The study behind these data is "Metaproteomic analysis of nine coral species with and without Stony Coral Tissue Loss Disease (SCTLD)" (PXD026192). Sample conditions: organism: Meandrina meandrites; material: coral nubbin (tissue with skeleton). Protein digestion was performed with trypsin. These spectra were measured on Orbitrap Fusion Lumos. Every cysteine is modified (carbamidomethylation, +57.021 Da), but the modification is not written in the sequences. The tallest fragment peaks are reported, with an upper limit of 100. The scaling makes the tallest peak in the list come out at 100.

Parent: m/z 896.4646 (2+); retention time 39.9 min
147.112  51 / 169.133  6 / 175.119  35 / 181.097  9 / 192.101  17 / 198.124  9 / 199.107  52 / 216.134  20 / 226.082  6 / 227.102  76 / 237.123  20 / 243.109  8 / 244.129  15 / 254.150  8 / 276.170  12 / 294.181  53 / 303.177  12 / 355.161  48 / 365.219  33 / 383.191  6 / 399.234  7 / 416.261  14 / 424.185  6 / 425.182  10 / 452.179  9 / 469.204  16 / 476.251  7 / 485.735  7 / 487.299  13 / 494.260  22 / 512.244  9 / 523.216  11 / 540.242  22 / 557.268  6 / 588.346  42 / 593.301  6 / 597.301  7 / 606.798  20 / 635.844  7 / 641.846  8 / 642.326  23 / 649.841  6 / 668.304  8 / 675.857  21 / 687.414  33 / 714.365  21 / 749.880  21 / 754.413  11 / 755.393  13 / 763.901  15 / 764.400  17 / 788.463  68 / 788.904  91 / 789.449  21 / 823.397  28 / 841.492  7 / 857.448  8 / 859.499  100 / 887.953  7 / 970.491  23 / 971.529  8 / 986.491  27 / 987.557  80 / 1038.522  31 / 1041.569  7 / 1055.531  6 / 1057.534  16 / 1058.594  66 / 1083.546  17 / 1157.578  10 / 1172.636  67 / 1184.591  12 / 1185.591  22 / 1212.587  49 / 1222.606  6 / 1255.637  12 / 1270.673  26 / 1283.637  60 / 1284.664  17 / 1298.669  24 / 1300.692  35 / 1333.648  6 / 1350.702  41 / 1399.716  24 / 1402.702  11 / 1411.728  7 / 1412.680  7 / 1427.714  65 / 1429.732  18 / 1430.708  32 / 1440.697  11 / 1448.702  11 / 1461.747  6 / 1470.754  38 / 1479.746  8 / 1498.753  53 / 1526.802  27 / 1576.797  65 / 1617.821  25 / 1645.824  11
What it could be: none found